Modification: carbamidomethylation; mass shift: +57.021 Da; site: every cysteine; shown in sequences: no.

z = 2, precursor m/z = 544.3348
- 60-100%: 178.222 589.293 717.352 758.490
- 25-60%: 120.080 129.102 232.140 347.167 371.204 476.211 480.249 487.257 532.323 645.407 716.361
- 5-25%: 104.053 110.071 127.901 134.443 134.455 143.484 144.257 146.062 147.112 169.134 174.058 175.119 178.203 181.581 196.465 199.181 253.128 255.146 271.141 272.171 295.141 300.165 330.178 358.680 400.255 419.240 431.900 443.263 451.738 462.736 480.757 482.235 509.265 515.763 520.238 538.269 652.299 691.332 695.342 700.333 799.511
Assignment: SK[GG]LILFPR
Conf.: 0.99
Alternatives: nothing close
Modifications: a diglycine remnant of ubiquitin on K2; Molecular formula: C51H86N14O12; Calculated monoisotopic mass: 1086.6550 Da; Mass error: +0.1 ppm; Intensity explained: 27%; Backbone bonds with an ion: 6 of 7; Protein match: Large ribosomal subunit protein eL13 (RPL13, P26373); Residues: 122-129; Organism: Homo sapiens; Measured neutral mass: 1086.655 Da; Order not shown by the fragments: S1-K2
Peak identities:
758.490 → y6
645.407 → y5
120.080 → F immonium
532.323 → y4
175.119 → y1
419.240 → y3
443.263 → b3
255.146 → y2-NH3
330.178 → b2
272.171 → y2

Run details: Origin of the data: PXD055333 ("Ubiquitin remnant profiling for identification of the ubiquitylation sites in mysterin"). The sample was sourced from Homo sapiens. Recorded for this sample: strain: HEK293T; material: cells; genotype: mysterin wild type overexpression; extract: K-ε-GG ubiquitin remnant peptide enrichment. The sample was digested using trypsin. Fragmentation: HCD; instrument: Orbitrap Fusion Lumos.